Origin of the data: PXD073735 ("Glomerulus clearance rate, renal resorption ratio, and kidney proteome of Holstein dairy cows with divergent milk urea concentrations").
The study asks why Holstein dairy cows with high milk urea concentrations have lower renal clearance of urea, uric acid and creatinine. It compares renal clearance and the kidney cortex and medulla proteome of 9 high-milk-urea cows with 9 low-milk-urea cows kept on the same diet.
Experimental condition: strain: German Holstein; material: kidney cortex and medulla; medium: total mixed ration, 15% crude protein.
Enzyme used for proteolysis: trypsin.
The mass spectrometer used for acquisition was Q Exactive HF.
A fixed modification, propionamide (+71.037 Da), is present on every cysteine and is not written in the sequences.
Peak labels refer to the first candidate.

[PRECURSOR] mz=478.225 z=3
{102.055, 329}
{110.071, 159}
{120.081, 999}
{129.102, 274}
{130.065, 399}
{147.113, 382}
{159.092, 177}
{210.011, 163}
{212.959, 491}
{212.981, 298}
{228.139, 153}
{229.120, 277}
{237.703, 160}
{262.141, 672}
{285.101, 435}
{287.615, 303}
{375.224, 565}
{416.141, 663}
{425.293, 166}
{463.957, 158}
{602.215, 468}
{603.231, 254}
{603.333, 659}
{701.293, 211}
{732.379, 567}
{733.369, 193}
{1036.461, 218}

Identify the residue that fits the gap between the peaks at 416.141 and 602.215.
For a gap of 186.074, the match is tryptophan (W), with residue mass 186.079.

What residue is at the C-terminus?
Lysine [K].

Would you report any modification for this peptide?
Yes, it is modified: oxidation on M1.

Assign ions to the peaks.
- 147.113: y1
- 262.141: y2
- 375.224: y3
- 603.333: y5
- 732.379: y6
- 285.101: b2
- 416.141: b3
- 602.215: b4
- 701.293: b5
- 129.102: y1-H2O
- 229.120: int(VE)
- 102.055: imm(E)
- 110.071: imm(H)
- 159.092: imm(W)

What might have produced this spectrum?
M[Oxidation]HMWVEDILDK [almost certain]